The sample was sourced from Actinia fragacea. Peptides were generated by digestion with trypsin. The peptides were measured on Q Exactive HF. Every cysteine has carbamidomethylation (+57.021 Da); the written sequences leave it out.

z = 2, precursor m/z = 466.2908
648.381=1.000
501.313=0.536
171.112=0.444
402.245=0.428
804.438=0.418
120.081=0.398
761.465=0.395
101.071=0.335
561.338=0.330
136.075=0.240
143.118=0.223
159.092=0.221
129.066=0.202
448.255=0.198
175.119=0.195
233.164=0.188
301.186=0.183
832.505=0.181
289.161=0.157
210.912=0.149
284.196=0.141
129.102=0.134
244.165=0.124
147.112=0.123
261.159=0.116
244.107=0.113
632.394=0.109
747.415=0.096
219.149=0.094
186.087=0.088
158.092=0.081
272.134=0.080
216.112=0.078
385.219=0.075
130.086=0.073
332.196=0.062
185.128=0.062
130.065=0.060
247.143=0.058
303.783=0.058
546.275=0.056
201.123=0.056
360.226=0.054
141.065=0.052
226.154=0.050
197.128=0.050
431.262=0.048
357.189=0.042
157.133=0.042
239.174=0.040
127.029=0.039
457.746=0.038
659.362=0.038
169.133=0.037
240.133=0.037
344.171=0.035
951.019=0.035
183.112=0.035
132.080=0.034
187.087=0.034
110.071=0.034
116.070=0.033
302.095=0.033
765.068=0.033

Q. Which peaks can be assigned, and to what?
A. [(175.119, "y1"), (289.161, "y3"), (402.245, "y4"), (501.313, "y5"), (648.381, "y6"), (761.465, "y7"), (832.505, "y8"), (171.112, "b2"), (284.196, "b3"), (431.262, "b4"), (158.092, "y1-NH3"), (272.134, "y3-NH3"), (385.219, "y4-NH3"), (143.118, "a2"), (157.133, "internal-AI-CO"), (185.128, "internal-AI"), (219.149, "internal-FV-CO"), (233.164, "internal-IF-CO"), (247.143, "internal-FV"), (261.159, "internal-IF"), (332.196, "internal-AIF"), (360.226, "internal-IFV"), (120.081, "Imm-F")]

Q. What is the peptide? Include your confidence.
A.
1) VAIFVIGGR (99%)

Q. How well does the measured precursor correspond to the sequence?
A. The theoretical value, m/z 466.2898, yields a relative error of +2.1 ppm.

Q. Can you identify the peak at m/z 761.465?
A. m/z 761.465 corresponds to y7, i.e. the last 7 residues (IFVIGGR), charge 1+.

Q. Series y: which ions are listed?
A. y1, y3, y4, y5, y6, y7 and y8.

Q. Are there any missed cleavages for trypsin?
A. The peptide contains none.